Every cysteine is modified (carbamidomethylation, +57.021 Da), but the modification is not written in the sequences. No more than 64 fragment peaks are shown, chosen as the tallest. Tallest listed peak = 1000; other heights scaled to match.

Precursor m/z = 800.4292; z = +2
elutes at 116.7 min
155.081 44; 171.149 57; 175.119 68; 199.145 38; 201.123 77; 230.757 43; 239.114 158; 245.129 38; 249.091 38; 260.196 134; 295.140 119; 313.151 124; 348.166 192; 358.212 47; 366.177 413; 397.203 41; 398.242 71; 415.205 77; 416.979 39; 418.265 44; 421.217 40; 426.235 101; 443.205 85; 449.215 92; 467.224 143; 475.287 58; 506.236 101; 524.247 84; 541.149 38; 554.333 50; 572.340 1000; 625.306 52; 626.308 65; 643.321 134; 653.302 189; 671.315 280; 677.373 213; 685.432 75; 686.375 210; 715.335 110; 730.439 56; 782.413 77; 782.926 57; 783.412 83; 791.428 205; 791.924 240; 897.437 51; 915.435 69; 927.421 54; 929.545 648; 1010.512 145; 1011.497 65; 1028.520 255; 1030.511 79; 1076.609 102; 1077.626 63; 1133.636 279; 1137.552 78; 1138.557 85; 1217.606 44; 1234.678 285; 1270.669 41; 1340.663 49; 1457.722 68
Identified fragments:
260.196 → y2
418.265 → y4
475.287 → y5
572.340 → y6
929.545 → y9
1076.609 → y10
1133.636 → y11
1234.678 → y12
686.375 → y13^2+
366.177 → b3
467.224 → b4
524.247 → b5
671.315 → b6
915.435 → b8
1028.520 → b9
1340.663 → b13
554.333 → y6-H2O
677.373 → y13-H2O^2+
348.166 → b3-H2O
449.215 → b4-H2O
506.236 → b5-H2O
653.302 → b6-H2O
1010.512 → b9-H2O
626.308 → b12-H2O^2+
201.123 → a2
643.321 → a6
791.428 → parent-H2O^2+
791.924 → parent-NH3^2+
155.081 → internal PG
239.114 → internal HT
245.129 → internal FP
313.151 → internal PGSA
358.212 → internal PFI
426.235 → internal PGSAI
443.205 → internal HTGF
Possible sequences: {"EVHTGFPFIPGSAIK": 0.99}
Mods: none
Formula: C76H114N18O20
Cleavages seen: 10 of 14
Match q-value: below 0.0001
Source protein: CRISPR type III-associated protein domain-containing protein (aq_385, O66706)
Species: Aquifex aeolicus
Stretches of unproven order: E1-V2, P7-F8, S12-A13, I14-K15

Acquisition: The sample was sourced from Aquifex aeolicus. The sample: strain: VF5; material: cells; medium: SME mineral medium with thiosulfate under H2/CO2; time: late exponential phase; extract: total protein extract (5% SDS), S-Trap digestion. Peptides were generated by digestion with trypsin. Mass spectrometer Q Exactive, fragmentation HCD.